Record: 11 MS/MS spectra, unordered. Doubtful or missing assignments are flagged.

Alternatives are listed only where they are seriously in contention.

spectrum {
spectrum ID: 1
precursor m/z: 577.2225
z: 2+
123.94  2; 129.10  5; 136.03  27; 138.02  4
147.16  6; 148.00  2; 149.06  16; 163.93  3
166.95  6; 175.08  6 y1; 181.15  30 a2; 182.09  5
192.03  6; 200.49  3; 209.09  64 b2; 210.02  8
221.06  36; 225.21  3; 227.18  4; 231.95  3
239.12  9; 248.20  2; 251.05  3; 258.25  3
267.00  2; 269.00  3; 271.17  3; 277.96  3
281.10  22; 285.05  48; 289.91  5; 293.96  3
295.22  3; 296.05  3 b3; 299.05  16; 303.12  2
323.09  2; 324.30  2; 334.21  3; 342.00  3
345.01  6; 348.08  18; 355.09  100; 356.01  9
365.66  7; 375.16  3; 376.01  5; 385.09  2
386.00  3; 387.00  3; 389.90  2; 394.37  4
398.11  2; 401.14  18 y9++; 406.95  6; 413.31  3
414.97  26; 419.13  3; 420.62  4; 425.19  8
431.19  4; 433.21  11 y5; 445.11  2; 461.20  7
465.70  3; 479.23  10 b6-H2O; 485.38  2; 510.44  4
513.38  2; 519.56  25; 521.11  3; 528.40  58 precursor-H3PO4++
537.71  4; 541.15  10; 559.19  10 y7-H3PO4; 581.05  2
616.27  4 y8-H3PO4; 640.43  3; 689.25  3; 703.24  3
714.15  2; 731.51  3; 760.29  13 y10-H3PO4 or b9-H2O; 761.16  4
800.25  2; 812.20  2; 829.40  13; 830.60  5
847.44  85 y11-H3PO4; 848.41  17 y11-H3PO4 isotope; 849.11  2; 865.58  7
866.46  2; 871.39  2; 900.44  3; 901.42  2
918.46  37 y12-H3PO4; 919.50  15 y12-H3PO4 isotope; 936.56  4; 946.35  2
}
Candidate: HASGSGGS(+79.97)GGGSR 45%; or HASGSGGSGGGS(+79.97)R 35%; or HASGS(+79.97)GGSGGGSR 15%
The fragments leave the site open.

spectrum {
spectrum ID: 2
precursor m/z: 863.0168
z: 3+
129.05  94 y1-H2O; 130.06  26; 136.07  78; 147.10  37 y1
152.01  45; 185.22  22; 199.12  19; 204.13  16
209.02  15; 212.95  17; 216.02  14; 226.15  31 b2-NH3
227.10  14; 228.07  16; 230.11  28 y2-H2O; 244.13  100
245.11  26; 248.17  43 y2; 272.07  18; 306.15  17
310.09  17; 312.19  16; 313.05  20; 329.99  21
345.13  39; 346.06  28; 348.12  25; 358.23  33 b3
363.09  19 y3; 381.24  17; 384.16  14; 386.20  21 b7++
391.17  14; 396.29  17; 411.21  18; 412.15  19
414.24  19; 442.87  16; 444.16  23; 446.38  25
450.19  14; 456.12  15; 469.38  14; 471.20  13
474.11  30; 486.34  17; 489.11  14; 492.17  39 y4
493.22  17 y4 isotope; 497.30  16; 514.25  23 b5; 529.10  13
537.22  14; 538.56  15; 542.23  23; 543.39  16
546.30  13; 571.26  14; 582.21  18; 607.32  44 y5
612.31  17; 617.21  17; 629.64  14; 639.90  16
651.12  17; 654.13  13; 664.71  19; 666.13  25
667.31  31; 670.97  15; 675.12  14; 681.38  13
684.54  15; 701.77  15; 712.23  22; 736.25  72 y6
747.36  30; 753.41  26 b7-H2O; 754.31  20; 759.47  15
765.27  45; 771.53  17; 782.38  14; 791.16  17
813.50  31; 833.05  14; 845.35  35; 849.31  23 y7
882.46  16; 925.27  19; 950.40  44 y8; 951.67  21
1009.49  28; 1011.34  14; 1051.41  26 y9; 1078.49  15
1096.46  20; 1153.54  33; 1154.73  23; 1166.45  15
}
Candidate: KNDGVKES(+79.97)SES(+79.97)TNTTIEDEDTK 35%; or KNDGVKESS(+79.97)ES(+79.97)TNTTIEDEDTK 25%; or KNDGVKES(+79.97)S(+79.97)ESTNTTIEDEDTK 10%; or KNDGVKES(+79.97)SEST(+79.97)NTTIEDEDTK 10%; or none of these 20%
The fragments leave the site open.

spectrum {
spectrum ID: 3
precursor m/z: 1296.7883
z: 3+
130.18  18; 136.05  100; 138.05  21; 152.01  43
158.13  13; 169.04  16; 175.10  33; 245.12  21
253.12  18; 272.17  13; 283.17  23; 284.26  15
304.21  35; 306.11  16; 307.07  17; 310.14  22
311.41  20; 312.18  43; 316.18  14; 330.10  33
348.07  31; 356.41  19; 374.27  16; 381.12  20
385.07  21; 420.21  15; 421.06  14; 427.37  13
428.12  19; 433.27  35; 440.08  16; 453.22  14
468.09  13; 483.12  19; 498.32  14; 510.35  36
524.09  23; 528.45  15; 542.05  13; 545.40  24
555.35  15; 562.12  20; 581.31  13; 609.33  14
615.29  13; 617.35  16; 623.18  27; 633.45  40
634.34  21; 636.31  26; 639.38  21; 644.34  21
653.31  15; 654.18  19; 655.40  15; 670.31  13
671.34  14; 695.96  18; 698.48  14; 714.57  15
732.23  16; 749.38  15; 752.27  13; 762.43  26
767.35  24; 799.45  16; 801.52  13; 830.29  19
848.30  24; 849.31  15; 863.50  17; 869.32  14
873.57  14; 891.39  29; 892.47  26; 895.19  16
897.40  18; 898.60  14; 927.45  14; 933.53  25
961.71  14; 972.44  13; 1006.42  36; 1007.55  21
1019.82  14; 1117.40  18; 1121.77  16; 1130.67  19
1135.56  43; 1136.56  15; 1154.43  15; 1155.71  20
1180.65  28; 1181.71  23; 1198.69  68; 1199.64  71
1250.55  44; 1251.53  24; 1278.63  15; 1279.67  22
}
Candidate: no reliable match

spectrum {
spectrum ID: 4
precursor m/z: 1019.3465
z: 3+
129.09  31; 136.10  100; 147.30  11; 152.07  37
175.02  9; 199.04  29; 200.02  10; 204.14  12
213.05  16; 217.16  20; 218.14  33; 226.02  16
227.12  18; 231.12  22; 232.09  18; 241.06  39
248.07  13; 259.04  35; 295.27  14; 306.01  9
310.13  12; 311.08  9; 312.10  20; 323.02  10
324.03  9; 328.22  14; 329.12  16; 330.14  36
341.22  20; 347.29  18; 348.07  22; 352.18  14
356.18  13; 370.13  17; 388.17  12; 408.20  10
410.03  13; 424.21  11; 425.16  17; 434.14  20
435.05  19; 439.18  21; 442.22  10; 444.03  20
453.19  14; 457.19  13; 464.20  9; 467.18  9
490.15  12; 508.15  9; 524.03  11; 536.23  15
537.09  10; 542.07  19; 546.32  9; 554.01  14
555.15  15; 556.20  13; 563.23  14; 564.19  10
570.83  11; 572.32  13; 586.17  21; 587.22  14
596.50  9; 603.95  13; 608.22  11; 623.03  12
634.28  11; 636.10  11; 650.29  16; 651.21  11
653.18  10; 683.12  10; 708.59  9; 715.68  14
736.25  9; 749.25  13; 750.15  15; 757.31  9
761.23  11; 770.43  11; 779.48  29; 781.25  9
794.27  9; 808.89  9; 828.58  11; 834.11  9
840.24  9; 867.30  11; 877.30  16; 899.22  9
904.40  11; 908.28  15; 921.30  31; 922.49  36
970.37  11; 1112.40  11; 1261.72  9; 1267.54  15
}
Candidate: unknown

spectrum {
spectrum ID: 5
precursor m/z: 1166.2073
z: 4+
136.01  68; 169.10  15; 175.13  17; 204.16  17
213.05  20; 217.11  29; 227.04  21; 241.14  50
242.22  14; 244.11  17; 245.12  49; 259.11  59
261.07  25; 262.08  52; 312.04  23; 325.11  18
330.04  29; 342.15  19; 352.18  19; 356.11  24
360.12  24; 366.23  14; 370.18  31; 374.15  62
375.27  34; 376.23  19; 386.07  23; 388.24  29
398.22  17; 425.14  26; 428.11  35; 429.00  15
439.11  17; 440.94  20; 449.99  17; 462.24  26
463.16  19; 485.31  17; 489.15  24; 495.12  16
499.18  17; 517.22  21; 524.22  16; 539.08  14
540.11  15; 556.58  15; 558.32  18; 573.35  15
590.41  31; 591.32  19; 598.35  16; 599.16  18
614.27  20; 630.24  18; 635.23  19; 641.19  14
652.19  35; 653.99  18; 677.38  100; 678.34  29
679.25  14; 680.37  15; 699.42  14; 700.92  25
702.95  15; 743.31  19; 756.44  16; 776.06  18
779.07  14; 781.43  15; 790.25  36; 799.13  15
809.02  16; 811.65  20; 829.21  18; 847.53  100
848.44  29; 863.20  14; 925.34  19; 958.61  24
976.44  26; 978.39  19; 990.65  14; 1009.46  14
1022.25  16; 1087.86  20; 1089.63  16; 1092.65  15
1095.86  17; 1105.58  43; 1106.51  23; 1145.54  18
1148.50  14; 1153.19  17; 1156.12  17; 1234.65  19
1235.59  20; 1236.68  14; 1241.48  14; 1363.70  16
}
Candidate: no peptide assigned

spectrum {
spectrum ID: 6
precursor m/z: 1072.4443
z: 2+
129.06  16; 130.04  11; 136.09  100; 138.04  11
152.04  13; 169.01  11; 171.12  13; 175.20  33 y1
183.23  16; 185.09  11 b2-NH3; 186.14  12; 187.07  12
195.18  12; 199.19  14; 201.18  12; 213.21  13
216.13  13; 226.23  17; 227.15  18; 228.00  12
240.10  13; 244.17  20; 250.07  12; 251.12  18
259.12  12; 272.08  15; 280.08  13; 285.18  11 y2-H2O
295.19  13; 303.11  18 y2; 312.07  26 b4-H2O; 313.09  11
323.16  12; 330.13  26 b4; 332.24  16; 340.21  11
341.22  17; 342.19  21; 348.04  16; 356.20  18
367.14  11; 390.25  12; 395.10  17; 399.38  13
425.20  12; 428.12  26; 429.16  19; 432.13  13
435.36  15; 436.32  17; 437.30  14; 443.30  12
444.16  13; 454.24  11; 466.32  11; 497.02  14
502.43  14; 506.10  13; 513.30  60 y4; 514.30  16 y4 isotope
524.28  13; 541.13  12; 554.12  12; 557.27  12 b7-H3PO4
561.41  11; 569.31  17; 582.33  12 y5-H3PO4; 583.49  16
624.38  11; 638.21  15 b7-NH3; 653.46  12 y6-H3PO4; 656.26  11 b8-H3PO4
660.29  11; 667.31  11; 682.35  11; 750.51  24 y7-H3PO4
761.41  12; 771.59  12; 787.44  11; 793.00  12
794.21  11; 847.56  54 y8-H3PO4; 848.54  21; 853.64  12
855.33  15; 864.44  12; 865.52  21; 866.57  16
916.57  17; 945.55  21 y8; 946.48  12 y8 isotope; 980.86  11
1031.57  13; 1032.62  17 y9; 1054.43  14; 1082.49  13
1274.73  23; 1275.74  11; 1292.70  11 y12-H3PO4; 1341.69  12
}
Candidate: NSAGGTS(+79.97)VGWDSPPAS(+79.97)PLQR 60%; or NSAGGT(+79.97)SVGWDSPPAS(+79.97)PLQR 25%; or NS(+79.97)AGGTSVGWDSPPAS(+79.97)PLQR 5%
The fragments leave the site open.

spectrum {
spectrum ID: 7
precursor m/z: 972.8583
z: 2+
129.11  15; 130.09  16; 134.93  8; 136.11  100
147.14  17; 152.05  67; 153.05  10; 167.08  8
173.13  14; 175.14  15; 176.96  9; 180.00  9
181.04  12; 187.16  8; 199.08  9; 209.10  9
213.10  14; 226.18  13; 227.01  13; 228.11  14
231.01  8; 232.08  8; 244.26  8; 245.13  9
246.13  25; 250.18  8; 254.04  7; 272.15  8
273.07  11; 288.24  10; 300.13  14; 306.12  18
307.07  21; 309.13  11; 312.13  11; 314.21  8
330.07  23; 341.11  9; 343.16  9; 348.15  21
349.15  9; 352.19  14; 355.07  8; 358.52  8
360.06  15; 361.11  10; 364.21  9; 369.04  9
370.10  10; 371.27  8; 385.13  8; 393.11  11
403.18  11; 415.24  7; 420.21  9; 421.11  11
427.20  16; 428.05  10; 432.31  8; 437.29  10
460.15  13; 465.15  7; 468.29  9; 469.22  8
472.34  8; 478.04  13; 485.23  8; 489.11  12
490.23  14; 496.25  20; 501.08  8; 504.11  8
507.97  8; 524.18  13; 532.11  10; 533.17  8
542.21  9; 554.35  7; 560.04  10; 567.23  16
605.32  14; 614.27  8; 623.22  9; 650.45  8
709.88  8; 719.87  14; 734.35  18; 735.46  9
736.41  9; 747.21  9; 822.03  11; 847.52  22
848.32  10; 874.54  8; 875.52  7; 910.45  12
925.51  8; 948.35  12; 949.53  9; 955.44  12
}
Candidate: not identified

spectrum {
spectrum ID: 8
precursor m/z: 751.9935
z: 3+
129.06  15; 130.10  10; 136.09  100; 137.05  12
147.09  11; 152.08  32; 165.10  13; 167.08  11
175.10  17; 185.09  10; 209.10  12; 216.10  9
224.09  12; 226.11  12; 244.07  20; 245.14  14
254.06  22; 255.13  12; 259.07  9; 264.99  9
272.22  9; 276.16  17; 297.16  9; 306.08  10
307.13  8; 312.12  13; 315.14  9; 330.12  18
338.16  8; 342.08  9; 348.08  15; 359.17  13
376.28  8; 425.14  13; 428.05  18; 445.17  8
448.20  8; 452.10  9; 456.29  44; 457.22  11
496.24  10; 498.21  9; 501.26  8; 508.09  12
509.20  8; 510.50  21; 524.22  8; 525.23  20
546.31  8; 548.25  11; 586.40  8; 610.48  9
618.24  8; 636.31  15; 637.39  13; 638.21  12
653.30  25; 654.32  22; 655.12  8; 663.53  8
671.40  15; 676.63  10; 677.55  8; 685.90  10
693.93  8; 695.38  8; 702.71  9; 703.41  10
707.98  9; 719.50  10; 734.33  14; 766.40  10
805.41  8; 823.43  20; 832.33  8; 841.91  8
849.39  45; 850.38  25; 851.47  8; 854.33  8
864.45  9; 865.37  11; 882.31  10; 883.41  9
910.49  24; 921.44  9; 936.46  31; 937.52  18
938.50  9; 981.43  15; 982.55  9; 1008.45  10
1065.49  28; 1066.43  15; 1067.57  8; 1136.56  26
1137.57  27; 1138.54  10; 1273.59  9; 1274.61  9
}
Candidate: unknown

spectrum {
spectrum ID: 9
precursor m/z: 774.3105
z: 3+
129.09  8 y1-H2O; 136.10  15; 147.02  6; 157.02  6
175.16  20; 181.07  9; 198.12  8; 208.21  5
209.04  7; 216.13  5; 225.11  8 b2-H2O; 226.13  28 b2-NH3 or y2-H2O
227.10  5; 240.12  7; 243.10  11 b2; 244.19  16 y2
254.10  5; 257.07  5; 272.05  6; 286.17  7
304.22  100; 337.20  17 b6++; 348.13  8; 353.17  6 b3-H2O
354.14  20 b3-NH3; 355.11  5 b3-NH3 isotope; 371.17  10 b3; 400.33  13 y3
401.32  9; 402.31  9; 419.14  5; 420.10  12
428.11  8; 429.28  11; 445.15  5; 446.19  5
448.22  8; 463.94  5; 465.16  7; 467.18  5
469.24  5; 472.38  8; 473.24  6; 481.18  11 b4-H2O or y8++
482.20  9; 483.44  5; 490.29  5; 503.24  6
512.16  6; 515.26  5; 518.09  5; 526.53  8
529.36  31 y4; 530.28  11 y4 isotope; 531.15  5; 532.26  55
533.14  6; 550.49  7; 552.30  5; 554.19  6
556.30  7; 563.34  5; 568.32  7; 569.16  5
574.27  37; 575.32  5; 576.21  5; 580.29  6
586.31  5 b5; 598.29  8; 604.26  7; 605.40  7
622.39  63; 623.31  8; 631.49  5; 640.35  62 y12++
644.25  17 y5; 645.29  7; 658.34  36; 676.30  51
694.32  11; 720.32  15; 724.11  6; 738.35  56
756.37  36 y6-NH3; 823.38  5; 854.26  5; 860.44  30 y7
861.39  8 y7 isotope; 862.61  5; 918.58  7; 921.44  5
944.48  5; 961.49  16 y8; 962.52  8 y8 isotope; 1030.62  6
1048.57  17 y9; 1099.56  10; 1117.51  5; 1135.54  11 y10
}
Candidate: QNQQSSS(+79.97)DSGSSSTSEDERPK 40%; or QNQQSS(+79.97)SDSGSSSTSEDERPK 30%; or QNQQSSSDS(+79.97)GSSSTSEDERPK 15%; or QNQQSSSDSGS(+79.97)SSTSEDERPK 5%
The fragments leave the site open.

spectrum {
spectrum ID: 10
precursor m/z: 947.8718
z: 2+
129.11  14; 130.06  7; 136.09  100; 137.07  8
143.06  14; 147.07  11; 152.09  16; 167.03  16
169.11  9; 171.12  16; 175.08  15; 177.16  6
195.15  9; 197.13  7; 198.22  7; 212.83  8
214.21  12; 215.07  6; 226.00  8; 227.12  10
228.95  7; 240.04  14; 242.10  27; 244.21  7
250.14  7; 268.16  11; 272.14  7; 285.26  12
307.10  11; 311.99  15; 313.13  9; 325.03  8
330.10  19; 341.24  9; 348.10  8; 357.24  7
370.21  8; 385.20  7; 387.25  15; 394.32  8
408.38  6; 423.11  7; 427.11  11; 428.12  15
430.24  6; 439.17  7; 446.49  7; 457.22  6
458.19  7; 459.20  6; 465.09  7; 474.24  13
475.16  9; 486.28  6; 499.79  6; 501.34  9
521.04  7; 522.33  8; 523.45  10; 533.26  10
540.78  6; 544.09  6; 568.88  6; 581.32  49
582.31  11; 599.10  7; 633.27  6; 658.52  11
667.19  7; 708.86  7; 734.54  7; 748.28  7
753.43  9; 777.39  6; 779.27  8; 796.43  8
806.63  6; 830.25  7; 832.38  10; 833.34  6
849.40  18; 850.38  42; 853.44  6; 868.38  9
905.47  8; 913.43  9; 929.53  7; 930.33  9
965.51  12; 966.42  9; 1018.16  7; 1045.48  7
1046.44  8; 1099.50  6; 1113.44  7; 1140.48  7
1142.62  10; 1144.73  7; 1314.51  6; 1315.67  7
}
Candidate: no confident match

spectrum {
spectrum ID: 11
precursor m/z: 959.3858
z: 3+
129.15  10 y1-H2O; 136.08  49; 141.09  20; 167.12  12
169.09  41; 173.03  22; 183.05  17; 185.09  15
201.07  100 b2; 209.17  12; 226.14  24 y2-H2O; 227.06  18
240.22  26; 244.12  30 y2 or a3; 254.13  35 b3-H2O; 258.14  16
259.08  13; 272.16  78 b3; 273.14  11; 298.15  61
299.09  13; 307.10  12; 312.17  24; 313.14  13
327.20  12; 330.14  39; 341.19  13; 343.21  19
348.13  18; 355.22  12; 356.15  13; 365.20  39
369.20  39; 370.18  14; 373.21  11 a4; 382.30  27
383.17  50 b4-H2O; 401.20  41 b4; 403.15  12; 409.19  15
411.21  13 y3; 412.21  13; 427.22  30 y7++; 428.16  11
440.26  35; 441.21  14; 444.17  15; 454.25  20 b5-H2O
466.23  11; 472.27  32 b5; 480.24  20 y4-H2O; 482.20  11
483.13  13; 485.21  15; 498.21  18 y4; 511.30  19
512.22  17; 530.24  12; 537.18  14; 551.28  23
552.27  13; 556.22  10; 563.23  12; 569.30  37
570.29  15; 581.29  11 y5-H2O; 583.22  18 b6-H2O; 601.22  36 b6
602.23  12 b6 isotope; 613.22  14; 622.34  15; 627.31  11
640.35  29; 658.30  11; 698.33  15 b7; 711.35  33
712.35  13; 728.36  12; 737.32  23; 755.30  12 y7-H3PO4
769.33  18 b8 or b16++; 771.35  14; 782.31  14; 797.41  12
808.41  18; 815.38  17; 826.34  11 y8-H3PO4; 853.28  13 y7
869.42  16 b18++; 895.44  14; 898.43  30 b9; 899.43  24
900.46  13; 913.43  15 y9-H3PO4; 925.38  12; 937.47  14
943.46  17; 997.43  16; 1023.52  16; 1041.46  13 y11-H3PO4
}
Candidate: EAAEAEPAEPSSPAAEAEGASAS(+79.97)STSS(+79.97)PK 85%; or none of these 15%

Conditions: organism=Mus musculus. Spectrometer: Orbitrap Fusion Lumos. MS2 resolution: low (0.5 m/z tolerance).